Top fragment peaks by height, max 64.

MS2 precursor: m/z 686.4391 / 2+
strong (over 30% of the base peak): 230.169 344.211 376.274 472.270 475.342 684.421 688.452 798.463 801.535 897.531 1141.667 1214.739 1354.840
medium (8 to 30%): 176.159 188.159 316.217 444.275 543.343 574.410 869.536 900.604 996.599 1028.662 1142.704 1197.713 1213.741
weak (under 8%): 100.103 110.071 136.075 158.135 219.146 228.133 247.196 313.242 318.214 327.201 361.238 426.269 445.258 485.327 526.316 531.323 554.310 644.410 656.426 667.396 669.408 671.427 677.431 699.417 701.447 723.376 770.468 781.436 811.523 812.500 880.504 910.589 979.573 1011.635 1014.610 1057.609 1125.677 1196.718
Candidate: [+229.1629]-NQVLNVVK[+229.1629] (almost certain)
Modifications: a TMT 6/10/11-plex tag on the N-terminus and a TMT 6/10/11-plex tag on K8 | Elemental formula: C56[13C]8H112N14[15N]2O16 | Precursor error: -1.1 ppm | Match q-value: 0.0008 | Protein: Acyl carrier protein (NEMVEDRAFT_v1g236403, A7RJH5) | Location: 75-82 | Observed mass: 1370.864 Da
Fragment annotation: internal QV (228.13); intact tag (230.17); a1 (316.22); internal VLN (327.20); b1 (344.21); y1 (376.27); internal VLNV (426.27); a2 (444.28); b2 (472.27); y2 (475.34); a3 (543.34); b3-NH3 (554.31); y3 (574.41); a4 (656.43); b4-NH3 (667.40); y4-NH3 (671.43); p-H2O^2+ (677.43); b4 (684.42); y4 (688.45); a5 (770.47); b5-NH3 (781.44); b5 (798.46); y5 (801.54); a6 (869.54); b6-NH3 (880.50); b6 (897.53); y6 (900.60); b7-NH3 (979.57); b7 (996.60); y7-NH3 (1011.64); y7 (1028.66)

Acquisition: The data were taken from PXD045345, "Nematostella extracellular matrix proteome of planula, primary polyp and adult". The sample analysed here came from Nematostella vectensis. Sample conditions: material: decellularized mesoglea (extracellular matrix). Proteolysis: trypsin. Run on Q Exactive.